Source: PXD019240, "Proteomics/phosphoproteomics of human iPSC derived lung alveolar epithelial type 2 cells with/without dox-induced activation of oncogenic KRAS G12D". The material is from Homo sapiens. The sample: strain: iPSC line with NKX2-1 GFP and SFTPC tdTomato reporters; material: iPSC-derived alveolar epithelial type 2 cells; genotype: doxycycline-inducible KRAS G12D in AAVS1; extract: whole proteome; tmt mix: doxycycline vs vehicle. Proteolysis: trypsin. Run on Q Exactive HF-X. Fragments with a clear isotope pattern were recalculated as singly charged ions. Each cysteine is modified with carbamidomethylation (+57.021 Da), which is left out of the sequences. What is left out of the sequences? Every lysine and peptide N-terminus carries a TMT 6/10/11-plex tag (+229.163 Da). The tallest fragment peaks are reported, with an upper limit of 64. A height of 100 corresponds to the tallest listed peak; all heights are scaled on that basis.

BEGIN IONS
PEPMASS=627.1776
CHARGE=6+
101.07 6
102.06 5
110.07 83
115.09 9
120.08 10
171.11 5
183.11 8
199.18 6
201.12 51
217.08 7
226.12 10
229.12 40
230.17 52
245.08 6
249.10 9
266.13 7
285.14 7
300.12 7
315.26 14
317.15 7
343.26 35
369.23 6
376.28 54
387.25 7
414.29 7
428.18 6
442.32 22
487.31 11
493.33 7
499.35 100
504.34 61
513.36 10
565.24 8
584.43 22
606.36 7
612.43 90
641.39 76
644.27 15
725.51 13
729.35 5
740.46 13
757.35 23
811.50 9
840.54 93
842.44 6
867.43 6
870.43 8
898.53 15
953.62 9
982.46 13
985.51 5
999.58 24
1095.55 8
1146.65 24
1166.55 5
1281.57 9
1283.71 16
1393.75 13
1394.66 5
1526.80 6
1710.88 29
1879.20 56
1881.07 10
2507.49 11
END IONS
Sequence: LVGILDILDEENRLPQPSDQHFTSAVHQK 99%
Molecular formula: C161[13C]8H271N43[15N]2O51
Calculated mass: 3757.0205 Da
Error: +0.4 ppm
Backbone bonds with an ion: 18 of 28
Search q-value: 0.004
From protein: Unconventional myosin-VI (MYO6, Q9UM54)
Residues: 522-550
Neutral mass: 3757.022 Da
Assigned peaks: 101.07 (Imm-Q), 102.06 (Imm-E), 110.07 (Imm-H), 120.08 (Imm-F), 171.11 (int(GI)), 201.12 (int(LD-CO)), 217.08 (int(DE-CO)), 226.12 (int(PQ)), 229.12 (int(LD)), 230.17 (cleaved tag), 245.08 (int(DE)), 266.13 (int(QH)), 285.14 (int(HF)), 300.12 (int(PSD)), 315.26 (a1), 343.26 (b1), 376.28 (y1), 428.18 (int(QPSD)), 442.32 (b2), 487.31 (y2-NH3), 499.35 (b3), 504.34 (y2), 565.24 (int(PSDQH)), 584.43 (a4), 612.43 (b4), 641.39 (y3), 725.51 (b5), 740.46 (y4), 811.50 (y5), 840.54 (b6), 898.53 (y6), 953.62 (b7), 999.58 (y7), 1146.65 (y8), 1283.71 (y9), 1393.75 (y10-H2O), 1526.80 (y11), 1710.88 (y13)